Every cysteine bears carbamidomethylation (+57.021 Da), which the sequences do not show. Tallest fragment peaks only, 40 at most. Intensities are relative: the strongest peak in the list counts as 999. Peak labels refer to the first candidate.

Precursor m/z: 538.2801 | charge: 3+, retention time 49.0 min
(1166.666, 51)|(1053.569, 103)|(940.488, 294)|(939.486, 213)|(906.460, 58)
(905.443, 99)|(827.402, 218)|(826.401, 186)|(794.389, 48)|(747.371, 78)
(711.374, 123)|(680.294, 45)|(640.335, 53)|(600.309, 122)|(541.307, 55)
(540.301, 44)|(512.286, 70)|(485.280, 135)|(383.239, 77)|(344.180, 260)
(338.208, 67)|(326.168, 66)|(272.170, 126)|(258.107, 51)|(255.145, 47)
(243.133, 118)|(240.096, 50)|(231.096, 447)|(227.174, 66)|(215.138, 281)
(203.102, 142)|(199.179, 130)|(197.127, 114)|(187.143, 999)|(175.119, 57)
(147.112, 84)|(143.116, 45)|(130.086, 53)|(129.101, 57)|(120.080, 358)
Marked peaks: 120.080 is F immonium | 175.119 is y1+ | 197.127 is a2+ | 255.145 is y2-NH3+ | 272.170 is y2+ | 338.208 is b3+ | 485.280 is y4+ | 600.309 is y5+ | 747.371 is y6+ | 905.443 is y8+
Matches:
  [-18.0106]-ELLEQISAFDNVPR (low, 40%)
Measured neutral mass: 1611.818 Da

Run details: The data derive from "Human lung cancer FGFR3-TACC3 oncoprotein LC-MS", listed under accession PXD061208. The sample derives from Homo sapiens. Recorded for this sample: strain: A549; material: cell lysate immunoprecipitate; genotype: FGFR3 overexpression; extract: anti-FLAG immunoprecipitation. Digestion was done with trypsin. Acquisition: HCD on Orbitrap Exploris 480.